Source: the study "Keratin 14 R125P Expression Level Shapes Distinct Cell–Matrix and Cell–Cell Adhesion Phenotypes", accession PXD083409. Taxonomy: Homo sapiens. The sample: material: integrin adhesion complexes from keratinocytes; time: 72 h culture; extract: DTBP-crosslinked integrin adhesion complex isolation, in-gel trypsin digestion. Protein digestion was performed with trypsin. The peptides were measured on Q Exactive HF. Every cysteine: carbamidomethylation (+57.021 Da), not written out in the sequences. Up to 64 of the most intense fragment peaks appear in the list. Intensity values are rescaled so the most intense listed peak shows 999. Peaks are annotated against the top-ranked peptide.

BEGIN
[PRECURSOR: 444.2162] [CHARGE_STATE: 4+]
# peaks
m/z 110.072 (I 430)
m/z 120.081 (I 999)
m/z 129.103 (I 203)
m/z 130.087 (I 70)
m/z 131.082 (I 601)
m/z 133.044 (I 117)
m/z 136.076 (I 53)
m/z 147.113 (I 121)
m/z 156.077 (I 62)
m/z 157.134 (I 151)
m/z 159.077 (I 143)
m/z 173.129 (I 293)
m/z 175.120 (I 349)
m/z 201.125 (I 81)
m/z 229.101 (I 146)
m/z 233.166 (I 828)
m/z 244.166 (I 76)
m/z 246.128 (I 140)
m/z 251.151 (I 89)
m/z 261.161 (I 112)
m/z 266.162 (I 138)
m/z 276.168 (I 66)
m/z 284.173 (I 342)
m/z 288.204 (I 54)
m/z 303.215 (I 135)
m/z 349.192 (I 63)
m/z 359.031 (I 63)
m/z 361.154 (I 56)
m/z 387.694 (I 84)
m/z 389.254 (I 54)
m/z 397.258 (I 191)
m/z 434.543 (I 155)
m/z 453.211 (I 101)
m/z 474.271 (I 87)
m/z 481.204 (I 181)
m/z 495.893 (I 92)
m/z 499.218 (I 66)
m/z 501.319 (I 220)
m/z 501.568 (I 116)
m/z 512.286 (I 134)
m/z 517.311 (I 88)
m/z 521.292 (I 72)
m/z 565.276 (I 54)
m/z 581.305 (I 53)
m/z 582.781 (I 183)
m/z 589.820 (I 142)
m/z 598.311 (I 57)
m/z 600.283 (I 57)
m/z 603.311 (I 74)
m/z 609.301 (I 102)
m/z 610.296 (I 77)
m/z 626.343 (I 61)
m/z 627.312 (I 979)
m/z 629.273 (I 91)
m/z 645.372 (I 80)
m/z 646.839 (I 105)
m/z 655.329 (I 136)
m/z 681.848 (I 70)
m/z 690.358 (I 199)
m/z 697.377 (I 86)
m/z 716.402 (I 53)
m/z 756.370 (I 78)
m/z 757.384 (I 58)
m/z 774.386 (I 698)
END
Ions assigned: 110.072 (imm(H)); 133.044 (imm(C(cam))); 173.129 (a2); 175.120 (y1); 201.125 (b2); 303.215 (y2); 349.192 (y6^2+); 361.154 (b3); 626.343 (y5); 697.377 (y6)
First choice: SLCIENSCIAAHDKR (75%)